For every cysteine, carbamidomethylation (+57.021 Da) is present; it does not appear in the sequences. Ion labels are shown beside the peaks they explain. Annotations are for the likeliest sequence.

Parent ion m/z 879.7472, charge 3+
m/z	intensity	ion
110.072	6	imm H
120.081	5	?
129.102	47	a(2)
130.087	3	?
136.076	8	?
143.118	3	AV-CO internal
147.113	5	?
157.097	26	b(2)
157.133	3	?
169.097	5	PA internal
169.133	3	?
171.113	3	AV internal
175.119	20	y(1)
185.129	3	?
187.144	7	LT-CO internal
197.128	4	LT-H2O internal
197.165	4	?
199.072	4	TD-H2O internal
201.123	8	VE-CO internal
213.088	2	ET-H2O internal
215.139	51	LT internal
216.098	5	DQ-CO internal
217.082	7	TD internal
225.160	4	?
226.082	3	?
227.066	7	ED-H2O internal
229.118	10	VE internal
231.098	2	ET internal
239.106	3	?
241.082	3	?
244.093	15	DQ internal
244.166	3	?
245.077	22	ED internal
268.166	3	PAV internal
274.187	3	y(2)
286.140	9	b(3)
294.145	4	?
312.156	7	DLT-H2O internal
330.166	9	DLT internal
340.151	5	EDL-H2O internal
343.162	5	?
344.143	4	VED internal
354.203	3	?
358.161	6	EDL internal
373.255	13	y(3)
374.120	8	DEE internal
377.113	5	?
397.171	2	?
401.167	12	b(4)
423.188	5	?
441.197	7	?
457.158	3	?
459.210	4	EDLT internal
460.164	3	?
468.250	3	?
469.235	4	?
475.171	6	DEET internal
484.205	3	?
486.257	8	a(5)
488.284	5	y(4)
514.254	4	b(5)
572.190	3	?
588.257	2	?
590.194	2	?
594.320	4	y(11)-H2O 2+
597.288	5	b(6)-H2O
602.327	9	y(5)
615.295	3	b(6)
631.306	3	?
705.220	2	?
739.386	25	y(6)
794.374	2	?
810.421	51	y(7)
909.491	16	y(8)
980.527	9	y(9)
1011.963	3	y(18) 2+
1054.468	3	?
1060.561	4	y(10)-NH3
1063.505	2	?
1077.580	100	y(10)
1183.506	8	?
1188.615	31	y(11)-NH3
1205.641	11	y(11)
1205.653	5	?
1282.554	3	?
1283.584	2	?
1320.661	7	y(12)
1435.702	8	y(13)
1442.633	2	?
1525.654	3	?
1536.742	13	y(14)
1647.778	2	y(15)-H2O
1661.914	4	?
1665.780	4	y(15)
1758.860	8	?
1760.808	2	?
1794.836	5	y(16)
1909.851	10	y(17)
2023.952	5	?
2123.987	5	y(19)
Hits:
1. GVEDLTLDEETDDQPAVAHNDVVR (0.99)
Mods: none | Monoisotopic mass: 2636.2202 Da | Matched intensity: 81% | Bonds covered: 22 of 23 | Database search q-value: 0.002 | Cleavage: one end was not made by the enzyme | Order taken from the database: G1-V2

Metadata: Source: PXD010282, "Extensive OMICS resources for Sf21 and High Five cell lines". Species in the dataset: Spodoptera frugiperda and Trichoplusia ni. Experimental condition: strain: Sf21; material: cells; extract: tryptic peptides, high pH reversed-phase prefractionated; method: MaxQuant Andromeda peak list, HCD FTMS. The proteins underwent trypsin digestion. Note that fragments of known charge are reported as if singly charged.